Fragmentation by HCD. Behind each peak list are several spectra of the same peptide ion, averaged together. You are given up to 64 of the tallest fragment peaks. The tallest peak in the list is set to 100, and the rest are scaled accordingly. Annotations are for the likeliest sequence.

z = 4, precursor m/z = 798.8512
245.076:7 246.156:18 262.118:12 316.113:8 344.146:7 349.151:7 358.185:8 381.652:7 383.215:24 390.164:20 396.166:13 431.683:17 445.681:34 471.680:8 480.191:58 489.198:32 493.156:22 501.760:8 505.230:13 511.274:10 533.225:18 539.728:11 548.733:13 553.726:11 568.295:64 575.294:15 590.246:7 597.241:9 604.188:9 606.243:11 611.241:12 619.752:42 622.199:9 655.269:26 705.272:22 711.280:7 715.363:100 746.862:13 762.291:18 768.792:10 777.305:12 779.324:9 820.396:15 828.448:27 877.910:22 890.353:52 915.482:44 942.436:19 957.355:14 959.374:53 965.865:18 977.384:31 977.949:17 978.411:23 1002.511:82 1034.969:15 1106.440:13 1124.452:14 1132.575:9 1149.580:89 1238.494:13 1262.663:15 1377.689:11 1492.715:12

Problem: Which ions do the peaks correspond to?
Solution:
715.363 → y6
1149.580 → y10
1002.511 → y9
568.295 → y5
959.374 → b9-H2O
890.353 → b8
915.482 → y8
619.752 → b11²⁺
445.681 → b8²⁺
489.198 → b9²⁺
977.384 → b9
828.448 → y7
655.269 → b12²⁺
383.215 → y3
877.910 → y15²⁺
705.272 → b6
493.156 → int(DFDD)
942.436 → y16²⁺
533.225 → b4
762.291 → b7
965.865 → b17²⁺
246.156 → y2
977.949 → y17²⁺
575.294 → y10²⁺
1034.969 → y18²⁺
820.396 → y14²⁺
1262.663 → y11
957.355 → b17-NH3²⁺
1124.452 → b10
1238.494 → b11
1106.440 → b10-H2O
505.230 → a4
396.166 → b3
746.862 → y13²⁺
611.241 → b11-NH3²⁺
777.305 → b14²⁺
262.118 → int(FN)
1492.715 → y13
553.726 → b10-H2O²⁺
1377.689 → y12
511.274 → y4
768.792 → b14-NH3²⁺
358.185 → y6²⁺
501.760 → y9²⁺
316.113 → int(AED)
344.146 → int(DDI)
349.151 → int(SFN)
711.280 → b13-NH3²⁺
381.652 → b7²⁺
590.246 → b5
245.076 → int(ED)

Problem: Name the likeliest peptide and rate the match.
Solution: Q(pyro)FHHGDGQSFNAEDFDDIFSSIFGQHAR (prob. 99%)

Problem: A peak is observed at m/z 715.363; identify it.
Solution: The signal at m/z 715.363 is annotated y6: the last 6 residues (FGQHAR), charge 1+.